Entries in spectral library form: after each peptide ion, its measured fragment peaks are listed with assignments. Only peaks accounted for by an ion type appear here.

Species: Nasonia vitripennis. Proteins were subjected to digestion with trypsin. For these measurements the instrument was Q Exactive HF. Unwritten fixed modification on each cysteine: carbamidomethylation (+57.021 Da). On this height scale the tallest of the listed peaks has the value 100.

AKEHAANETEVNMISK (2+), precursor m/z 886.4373
	129.102 -> 52 "y_1-18"
	147.111 -> 24 "y_1"
	200.137 -> 16 "b_2"
	209.102 -> 9 "int. HA"
	216.133 -> 14 "y_2-18"
	234.145 -> 100 "y_2"
	311.168 -> 8 "b_3-18"
	329.177 -> 18 "b_3"
	347.229 -> 38 "y_3"
	466.240 -> 48 "b_4"
	478.274 -> 29 "y_4"
	517.240 -> 8 "y_9-17^2+"
	537.277 -> 52 "b_5"
	541.239 -> 9 "b_10^2+"
	590.781 -> 29 "b_11^2+"
	592.313 -> 40 "y_5"
	608.312 -> 34 "b_6"
	638.791 -> 8 "b_12-18^2+"
	639.290 -> 8 "b_12-17^2+"
	647.802 -> 60 "b_12^2+"
	713.324 -> 63 "b_13^2+"
	722.350 -> 65 "b_7"
	777.851 -> 19 "y_14-18^2+"
	786.857 -> 23 "y_14^2+"
	813.367 -> 8 "b_15^2+"
	851.404 -> 31 "b_8"
	877.436 -> 32 "precursor-18^2+"
	877.922 -> 59 "precursor-17^2+"
	1164.555 -> 51 "y_10"
	1180.550 -> 31 "b_11"
	1235.594 -> 85 "y_11"
	1294.611 -> 34 "b_12"
	1306.630 -> 61 "y_12"
	1425.644 -> 39 "b_13"
	1443.675 -> 28 "y_13"
	1538.708 -> 42 "b_14"
Confidence: firm

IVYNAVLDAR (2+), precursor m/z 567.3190
	86.097 -> 100 "imm. L/I"
	87.056 -> 9 "imm. N"
	136.075 -> 70 "imm. Y"
	175.118 -> 27 "y_1"
	185.164 -> 63 "a_2"
	213.159 -> 33 "b_2"
	246.156 -> 36 "y_2"
	278.112 -> 11 "int. YN"
	349.148 -> 7 "int. YNA"
	361.182 -> 6 "y_3"
	474.266 -> 14 "y_4"
	502.259 -> 7 "y_9-17^2+"
	573.335 -> 16 "y_5"
	644.370 -> 17 "y_6"
	758.419 -> 31 "y_7"
	904.448 -> 5 "y_8-17"
	921.477 -> 56 "y_8"
Confidence: firm

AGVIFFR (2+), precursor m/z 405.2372
	72.081 -> 100 "imm. V"
	86.097 -> 77 "imm. L/I"
	101.071 -> 6 "a_2"
	112.087 -> 3 "imm. R-17"
	120.081 -> 36 "imm. F"
	129.066 -> 10 "b_2"
	129.102 -> 18 "int. GV-28"
	157.097 -> 2 "int. GV"
	158.092 -> 2 "y_1-17"
	175.118 -> 26 "y_1"
	185.164 -> 20 "int. VI-28"
	200.138 -> 10 "a_3"
	213.158 -> 5 "int. VI"
	228.133 -> 24 "b_3"
	233.164 -> 7 "int. IF-28"
	261.159 -> 6 "int. IF"
	267.148 -> 2 "int. FF-28"
	291.673 -> 4 "y_4^2+"
	295.144 -> 2 "int. FF"
	305.159 -> 8 "y_2-17"
	322.187 -> 14 "y_2"
	452.228 -> 2 "y_3-17"
	469.255 -> 63 "y_3"
	582.338 -> 48 "y_4"
	681.406 -> 2 "y_5"
	738.422 -> 2 "y_6"
Confidence: firm

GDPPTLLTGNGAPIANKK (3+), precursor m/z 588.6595
	129.102 -> 12 "y_1-18"
	145.060 -> 8 "a_2"
	147.113 -> 7 "y_1"
	172.071 -> 6 "int. GN"
	173.056 -> 8 "b_2"
	183.149 -> 9 "int. PI-28"
	211.143 -> 5 "int. PI"
	215.139 -> 6 "int. TL"
	229.093 -> 3 "int. GNG"
	273.117 -> 3 "int. TGN"
	275.206 -> 3 "y_2"
	294.180 -> 6 "int. PTL-18"
	312.191 -> 6 "int. PTL"
	335.715 -> 50 "y_6^2+"
	389.248 -> 7 "y_3"
	409.243 -> 7 "int. PPTL"
	460.286 -> 17 "y_4"
	522.326 -> 14 "int. PPTLL"
	573.368 -> 10 "y_5"
	623.369 -> 9 "int. PPTLLT"
	653.397 -> 7 "y_6-17"
	670.423 -> 100 "y_6"
	739.422 -> 3 "y_15-17^2+"
	747.931 -> 15 "y_15^2+"
	796.458 -> 26 "y_16^2+"
	798.475 -> 6 "y_8"
	834.439 -> 15 "b_9-18"
	969.546 -> 3 "y_10"
	1070.579 -> 10 "y_11"
	1183.667 -> 2 "y_12"
Confidence: firm

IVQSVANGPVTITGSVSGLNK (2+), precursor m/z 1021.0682
	185.164 -> 17 "a_2"
	213.159 -> 17 "b_2"
	228.133 -> 14 "int. VQ"
	261.155 -> 9 "y_2"
	297.155 -> 16 "int. VQS-18"
	315.167 -> 9 "int. VQS"
	341.217 -> 32 "b_3"
	410.238 -> 44 "b_4-18"
	428.248 -> 28 "b_4"
	509.306 -> 28 "b_5-18"
	518.291 -> 31 "y_5"
	617.362 -> 11 "y_6"
	761.413 -> 41 "y_8"
	862.464 -> 69 "y_9"
	975.542 -> 18 "y_10"
	1076.590 -> 49 "y_11"
	1272.711 -> 53 "y_13"
	1329.731 -> 88 "y_14"
	1426.758 -> 10 "y_15-17"
	1443.777 -> 78 "y_15"
	1497.787 -> 15 "y_16-17"
	1514.809 -> 100 "y_16"
Confidence: firm